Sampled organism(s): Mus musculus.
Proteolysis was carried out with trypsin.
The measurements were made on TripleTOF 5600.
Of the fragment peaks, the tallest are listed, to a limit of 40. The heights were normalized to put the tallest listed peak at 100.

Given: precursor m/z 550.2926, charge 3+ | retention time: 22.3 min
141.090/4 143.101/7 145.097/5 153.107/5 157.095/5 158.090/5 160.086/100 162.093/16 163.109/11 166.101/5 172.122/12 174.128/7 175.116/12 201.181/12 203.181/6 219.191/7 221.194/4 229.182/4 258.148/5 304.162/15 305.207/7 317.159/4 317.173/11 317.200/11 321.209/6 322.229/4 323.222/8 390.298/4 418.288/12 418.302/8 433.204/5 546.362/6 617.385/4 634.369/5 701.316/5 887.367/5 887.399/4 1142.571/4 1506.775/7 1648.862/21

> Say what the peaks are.
158.090 [y1-NH3]; 175.116 [y1]; 304.162 [y2]; 390.298 [a1]; 418.302 [b1]; 433.204 [y3]; 546.362 [b2]; 617.385 [b3]; 701.316 [y5-NH3]; 887.399 [y6-NH3]; 1648.862 [p]

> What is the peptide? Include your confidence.
#1 [iTRAQ8plex]-LQAQWEREER [99%]

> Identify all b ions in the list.
b1, b2 and b3.

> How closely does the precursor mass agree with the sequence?
The theoretical m/z is 550.2951, which gives an error of -4.6 ppm.

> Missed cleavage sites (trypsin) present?
1 missed: after R7.

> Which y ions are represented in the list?
y1, y2 and y3.